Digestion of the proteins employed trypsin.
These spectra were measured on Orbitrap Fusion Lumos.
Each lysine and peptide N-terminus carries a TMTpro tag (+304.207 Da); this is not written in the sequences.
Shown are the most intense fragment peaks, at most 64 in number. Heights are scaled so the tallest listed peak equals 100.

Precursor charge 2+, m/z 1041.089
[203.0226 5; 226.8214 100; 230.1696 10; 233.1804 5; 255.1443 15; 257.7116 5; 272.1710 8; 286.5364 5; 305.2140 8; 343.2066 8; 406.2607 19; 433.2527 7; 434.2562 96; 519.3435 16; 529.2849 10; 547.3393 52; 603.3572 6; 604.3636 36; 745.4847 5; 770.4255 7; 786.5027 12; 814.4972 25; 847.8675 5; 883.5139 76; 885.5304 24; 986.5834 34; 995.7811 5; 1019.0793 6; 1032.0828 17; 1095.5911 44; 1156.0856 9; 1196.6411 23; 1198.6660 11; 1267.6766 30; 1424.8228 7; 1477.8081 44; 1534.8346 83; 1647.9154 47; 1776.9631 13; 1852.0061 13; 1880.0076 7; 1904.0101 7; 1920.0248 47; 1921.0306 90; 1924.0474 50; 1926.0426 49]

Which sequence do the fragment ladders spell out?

Precursor at m/z 1041.089 and 2+, hence neutral mass 2080.163 Da.

Starting from water plus a proton (19.018), the y series reads from the C-terminus:
y2 272.1710: +253.1532 = possibly P + R (order not shown)
y3 343.2066: +71.0356 = A
y4 529.2849: +186.0783 = W
y6 770.4255: +241.1406 = possibly L/I + Q (order not shown)
y7 883.5139: +113.0884 = L/I
y9 1095.5911: +212.0772 = possibly D + P (order not shown)
y10 1196.6411: +101.0500 = T
y11 1267.6766: +71.0355 = A
y13 1477.8081: +210.1315 = possibly L/I + P (order not shown)
y14 1534.8346: +57.0265 = G
y15 1647.9154: +113.0808 = L/I
MH+ exceeds the last y ion by 433.26, corresponding to E with the terminal +304.21

b series read N-terminus first; origin at a proton (1.007):
b1 434.2562: +433.2489 = E with the terminal +304.21
b2 547.3393: +113.0831 = L/I
b3 604.3636: +57.0243 = G
b5 814.4972: +210.1336 = possibly L/I + P (order not shown)
b6 885.5304: +71.0332 = A
b7 986.5834: +101.0530 = T
b9 1198.6660: +212.0826 = possibly D + P (order not shown)
b11 1424.8228: +226.1568 = a mass that would fit L/I + L/I

Given the precursor mass, the b ion at 1424.8228 and the y ion at 770.4255 break bonds that are 113.07 apart: L/I
Given the precursor mass, the b ion at 1424.8228 and the y ion at 529.2849 break bonds that are 128.07 apart: Q

Result: ELG[210.1336]AT[212.0826]LLQWA[253.1532], incomplete where a mass is shown. Read L as L or I.

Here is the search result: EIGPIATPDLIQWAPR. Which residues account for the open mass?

210.1336 Da is PI, whose residues add up to 210.137.
212.0826 Da is PD, whose residues add up to 212.080.
253.1532 Da is PR, whose residues add up to 253.154.
Whole peptide: calculated 2080.164 Da, measured 2080.163.

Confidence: almost certain
Labelled peaks: 255.1443 -> y2-NH3 | 272.1710 -> y2 | 305.2140 -> whole tag | 343.2066 -> y3 | 406.2607 -> a1 | 434.2562 -> b1 | 519.3435 -> a2 | 529.2849 -> y4 | 547.3393 -> b2 | 604.3636 -> b3 | 770.4255 -> y6 | 786.5027 -> a5 | 814.4972 -> b5 | 883.5139 -> y7 | 885.5304 -> b6 | 986.5834 -> b7 | 1032.0828 -> parent-H2O^2 | 1095.5911 -> y9 | 1196.6411 -> y10 | 1198.6660 -> b9 | 1267.6766 -> y11 | 1424.8228 -> b11 | 1477.8081 -> y13 | 1534.8346 -> y14 | 1647.9154 -> y15